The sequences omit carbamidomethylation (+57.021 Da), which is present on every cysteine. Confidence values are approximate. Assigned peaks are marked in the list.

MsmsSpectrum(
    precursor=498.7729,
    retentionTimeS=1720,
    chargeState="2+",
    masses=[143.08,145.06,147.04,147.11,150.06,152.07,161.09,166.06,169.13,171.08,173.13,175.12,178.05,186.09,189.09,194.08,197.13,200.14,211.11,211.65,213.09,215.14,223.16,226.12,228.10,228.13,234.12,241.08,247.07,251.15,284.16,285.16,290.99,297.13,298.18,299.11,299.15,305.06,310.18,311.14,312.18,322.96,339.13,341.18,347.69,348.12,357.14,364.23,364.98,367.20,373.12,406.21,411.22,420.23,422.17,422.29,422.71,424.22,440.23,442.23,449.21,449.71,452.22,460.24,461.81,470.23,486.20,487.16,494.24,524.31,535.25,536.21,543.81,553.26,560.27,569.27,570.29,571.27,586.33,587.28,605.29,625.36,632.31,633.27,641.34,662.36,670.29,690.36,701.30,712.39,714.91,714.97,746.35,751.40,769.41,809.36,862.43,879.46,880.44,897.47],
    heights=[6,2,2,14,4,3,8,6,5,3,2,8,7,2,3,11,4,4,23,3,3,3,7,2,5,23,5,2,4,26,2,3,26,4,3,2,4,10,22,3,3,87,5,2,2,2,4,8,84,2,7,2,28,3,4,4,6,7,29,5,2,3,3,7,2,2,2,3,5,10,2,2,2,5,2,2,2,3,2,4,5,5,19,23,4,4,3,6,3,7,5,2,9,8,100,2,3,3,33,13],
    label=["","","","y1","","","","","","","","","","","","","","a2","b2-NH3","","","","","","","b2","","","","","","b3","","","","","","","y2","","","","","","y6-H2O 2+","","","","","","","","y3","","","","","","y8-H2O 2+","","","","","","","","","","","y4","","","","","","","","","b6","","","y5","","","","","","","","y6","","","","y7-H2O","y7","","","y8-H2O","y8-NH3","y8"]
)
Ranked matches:
* VQGSTLTYK - 0.99
Mods: none | Monoisotopic mass: 995.5288 Da | Explained intensity: 37% | Cleavages seen: 8 of 8 | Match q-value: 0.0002

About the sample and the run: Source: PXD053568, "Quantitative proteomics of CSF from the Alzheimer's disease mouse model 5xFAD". Biological source: Mus musculus. Sample details: material: cerebrospinal fluid. Protease used: trypsin. Fragmentation: HCD; instrument: Q Exactive HF.